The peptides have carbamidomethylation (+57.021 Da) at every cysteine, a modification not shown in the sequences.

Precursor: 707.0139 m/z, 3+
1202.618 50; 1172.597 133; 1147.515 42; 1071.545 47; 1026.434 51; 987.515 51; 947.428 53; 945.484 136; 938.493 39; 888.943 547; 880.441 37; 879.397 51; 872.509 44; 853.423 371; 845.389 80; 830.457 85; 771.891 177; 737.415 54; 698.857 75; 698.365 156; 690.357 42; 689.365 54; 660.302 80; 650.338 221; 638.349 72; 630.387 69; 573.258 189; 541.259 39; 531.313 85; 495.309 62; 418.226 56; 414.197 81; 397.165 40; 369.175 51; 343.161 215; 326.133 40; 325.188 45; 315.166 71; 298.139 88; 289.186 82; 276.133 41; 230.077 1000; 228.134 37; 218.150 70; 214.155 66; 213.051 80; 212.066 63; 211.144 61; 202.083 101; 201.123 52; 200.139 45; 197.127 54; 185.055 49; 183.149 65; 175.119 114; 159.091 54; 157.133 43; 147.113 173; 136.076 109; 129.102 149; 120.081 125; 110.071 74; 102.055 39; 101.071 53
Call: DNIAYGRPDATDAEVIEAAK (prob. 0.99)
Molecular formula: C90H143N25O34 | Precursor mass error: -1.4 ppm | Bonds covered: 12 of 19 | Observed mass: 2118.020 Da
Fragment annotation: 102.055 -> immonium E; 129.102 -> y1-H2O; 136.076 -> immonium Y; 147.113 -> y1; 200.139 -> y2-H2O; 201.123 -> y2-NH3; 202.083 -> a2; 212.066 -> b2-H2O; 213.051 -> b2-NH3; 218.150 -> y2; 228.134 -> int(NI); 230.077 -> b2; 289.186 -> y3; 315.166 -> a3; 326.133 -> b3-NH3; 343.161 -> b3; 414.197 -> b4; 418.226 -> y4; 531.313 -> y5; 630.387 -> y6; 771.891 -> y15(2+); 830.457 -> y8; 853.423 -> y16(2+); 888.943 -> y17(2+); 945.484 -> y9

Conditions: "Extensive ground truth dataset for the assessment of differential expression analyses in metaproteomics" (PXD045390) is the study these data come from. The sample was digested using trypsin. Mass spectrometer: Orbitrap Exploris 480. Fragmentation method: HCD.